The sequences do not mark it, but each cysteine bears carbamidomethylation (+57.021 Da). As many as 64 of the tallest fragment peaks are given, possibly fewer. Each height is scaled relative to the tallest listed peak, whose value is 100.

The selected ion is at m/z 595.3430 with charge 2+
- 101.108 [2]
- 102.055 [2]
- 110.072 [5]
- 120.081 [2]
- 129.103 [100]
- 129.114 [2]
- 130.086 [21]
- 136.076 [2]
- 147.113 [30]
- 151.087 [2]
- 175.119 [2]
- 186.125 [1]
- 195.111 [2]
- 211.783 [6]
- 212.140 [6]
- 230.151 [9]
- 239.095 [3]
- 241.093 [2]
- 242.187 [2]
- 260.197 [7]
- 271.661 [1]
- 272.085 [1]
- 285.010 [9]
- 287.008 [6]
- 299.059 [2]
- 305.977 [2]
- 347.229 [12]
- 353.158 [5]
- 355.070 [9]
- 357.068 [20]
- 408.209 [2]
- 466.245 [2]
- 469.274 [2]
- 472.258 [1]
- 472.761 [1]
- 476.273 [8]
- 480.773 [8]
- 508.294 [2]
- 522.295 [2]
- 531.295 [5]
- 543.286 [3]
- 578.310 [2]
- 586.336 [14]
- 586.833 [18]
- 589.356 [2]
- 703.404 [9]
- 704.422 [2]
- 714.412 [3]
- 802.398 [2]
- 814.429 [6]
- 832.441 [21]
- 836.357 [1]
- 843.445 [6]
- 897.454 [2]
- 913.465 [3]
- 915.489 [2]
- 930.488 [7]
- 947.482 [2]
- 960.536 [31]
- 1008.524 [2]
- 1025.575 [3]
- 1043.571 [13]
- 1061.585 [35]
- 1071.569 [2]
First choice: KTKENIESLK (99%)
Formula: C51H92N14O18
Calculated mass: 1188.6714 Da
Precursor mass error: +0.0 ppm
Matched intensity: 77%
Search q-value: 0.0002
From protein: Helicase loader ATPase, dnaI (dnaI, Q181Q5)
Position in protein: 69-78
Organism: Clostridioides difficile
Neutral mass: 1188.671 Da
Fragment annotation: [(129.10, "y1-H2O+"), (1061.59, "y9+"), (960.54, "y8+"), (147.11, "y1+"), (832.44, "y7+"), (130.09, "y1-NH3+"), (586.83, "precursor-NH3++"), (586.34, "precursor-H2O++"), (1043.57, "b9+"), (347.23, "y3+"), (703.40, "y6+"), (230.15, "b2+"), (480.77, "y8++"), (476.27, "y4+"), (930.49, "b8+"), (260.20, "y2+"), (814.43, "y7-H2O+"), (212.14, "b2-H2O+"), (531.30, "y9++"), (913.47, "b8-NH3+"), (714.41, "b6+"), (469.27, "b4-H2O+"), (102.06, "Imm-E"), (408.21, "y7-NH3++"), (589.36, "y5+"), (522.30, "b9++"), (242.19, "y2-H2O+"), (101.11, "a1+"), (472.76, "y8-NH3++ iso1"), (472.26, "y8-NH3++")]

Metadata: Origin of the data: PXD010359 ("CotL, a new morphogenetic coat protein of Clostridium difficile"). Sample origin: Clostridioides difficile 630. The study characterises CotL, a spore coat protein of Clostridioides difficile needed for assembly of the spore coat and exosporium. Shotgun proteomics of purified spores was used to identify spore proteins. Only one run, from strain 630 spores, is deposited here. Conditions of this sample: strain: 630; material: spores; extract: total spore proteins, urea 8 M. The proteins were cleaved with trypsin. Data were collected with HCD fragmentation on Q Exactive HF.